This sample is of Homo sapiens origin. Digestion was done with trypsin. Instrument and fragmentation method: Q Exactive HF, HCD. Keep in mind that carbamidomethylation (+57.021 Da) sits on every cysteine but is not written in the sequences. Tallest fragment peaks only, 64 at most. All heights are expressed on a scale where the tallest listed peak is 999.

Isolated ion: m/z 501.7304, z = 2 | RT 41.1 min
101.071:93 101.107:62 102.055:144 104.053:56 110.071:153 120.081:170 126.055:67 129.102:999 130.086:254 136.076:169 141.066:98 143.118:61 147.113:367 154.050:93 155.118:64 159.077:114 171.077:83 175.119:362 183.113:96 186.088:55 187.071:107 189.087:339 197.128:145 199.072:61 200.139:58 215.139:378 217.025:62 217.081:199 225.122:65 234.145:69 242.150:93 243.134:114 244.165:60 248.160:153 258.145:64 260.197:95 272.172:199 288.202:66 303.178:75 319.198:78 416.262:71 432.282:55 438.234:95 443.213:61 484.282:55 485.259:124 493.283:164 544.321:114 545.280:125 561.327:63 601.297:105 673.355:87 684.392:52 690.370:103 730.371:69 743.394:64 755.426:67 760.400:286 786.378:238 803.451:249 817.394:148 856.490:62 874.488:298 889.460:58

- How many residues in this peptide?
  Peptide length = 9 residues.

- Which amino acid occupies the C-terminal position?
  K, that is, lysine.

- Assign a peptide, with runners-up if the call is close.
  SEGQYSGFK (confidence 0.99)

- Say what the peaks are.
  147.11 (y1); 438.23 (y4); 601.30 (y5); 786.38 (y7); 217.08 (b2); 129.10 (y1-H2O); 130.09 (y1-NH3); 199.07 (b2-H2O); 189.09 (a2); 101.07 (immonium Q); 101.11 (immonium K); 102.06 (immonium E); 120.08 (immonium F); 136.08 (immonium Y)
Apparently also in the isolation window: KALEELATK, charge 2, m/z 501.79; its peaks: 200.14 (b2); 248.16 (y2); 319.20 (y3); 432.28 (y4); 561.33 (y5); 684.39 (b6); 690.37 (y6); 755.43 (b7); 803.45 (y7); 874.49 (y8)